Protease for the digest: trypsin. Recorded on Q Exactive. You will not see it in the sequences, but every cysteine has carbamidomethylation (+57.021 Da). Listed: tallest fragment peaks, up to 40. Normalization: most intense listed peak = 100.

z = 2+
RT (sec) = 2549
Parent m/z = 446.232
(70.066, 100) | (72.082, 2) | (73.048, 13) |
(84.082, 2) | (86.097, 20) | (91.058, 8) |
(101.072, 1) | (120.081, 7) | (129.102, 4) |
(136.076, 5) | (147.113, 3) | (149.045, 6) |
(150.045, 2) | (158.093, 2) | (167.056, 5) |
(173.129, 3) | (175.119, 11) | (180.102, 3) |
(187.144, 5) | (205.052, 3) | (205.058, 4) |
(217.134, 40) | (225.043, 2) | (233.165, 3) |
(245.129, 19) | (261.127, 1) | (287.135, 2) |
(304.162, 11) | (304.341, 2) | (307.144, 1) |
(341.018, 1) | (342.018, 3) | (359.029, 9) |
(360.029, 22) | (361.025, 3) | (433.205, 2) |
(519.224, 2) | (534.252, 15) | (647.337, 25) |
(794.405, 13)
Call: PFITEER
How sure: very high
PTMs: none
Theoretical neutral mass: 890.4498 Da
Intensity explained: 70%
Cleavages seen: 6 of 6
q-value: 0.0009
Observed mass: 890.449 Da
Assignments:
70.066,imm P
86.097,imm L/I
120.081,imm F
158.093,y1-17
175.119,y1
217.134,a2
245.129,b2
287.135,y2-17
304.162,y2
433.205,y3
534.252,y4
647.337,y5
794.405,y6